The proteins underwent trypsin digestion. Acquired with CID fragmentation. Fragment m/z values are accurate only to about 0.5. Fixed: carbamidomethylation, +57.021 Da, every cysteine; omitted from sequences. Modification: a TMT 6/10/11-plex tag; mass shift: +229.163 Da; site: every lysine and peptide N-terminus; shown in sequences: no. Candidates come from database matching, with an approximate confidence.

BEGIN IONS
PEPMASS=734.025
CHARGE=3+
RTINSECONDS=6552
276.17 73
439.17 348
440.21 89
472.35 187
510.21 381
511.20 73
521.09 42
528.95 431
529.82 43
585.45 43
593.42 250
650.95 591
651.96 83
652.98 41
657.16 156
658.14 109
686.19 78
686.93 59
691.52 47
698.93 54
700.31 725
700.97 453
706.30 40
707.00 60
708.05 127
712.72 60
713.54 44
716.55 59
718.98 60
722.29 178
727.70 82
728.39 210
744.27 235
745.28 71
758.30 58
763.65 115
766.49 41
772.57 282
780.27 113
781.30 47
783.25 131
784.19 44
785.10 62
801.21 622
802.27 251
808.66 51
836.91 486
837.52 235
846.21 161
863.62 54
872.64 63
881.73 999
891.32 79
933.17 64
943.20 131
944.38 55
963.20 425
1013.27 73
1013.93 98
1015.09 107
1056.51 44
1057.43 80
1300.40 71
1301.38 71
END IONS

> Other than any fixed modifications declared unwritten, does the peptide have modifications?
Negative.

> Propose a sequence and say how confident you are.
YCVQYLEDVGSFAYTR (firm)

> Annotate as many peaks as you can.
ion	m/z
y2	276.17
y3	439.17
y3 isotope	440.21
b5++	472.35
y4	510.21
y4 isotope	511.20
b6++	528.95
b7++	593.42
b8++	650.95
y5	657.16
b9++	700.31
y6	744.27
y6 isotope	745.28
b11++	772.57
b4	780.27
b4 isotope	781.30
y7-H2O	783.25
y7-H2O isotope	784.19
y7	801.21
y7 isotope	802.27
b12-H2O++	836.91
b12++	846.21
b13++	881.73
b14++	963.20
b15++	1013.93
b6	1056.51
b8	1300.40
b8 isotope	1301.38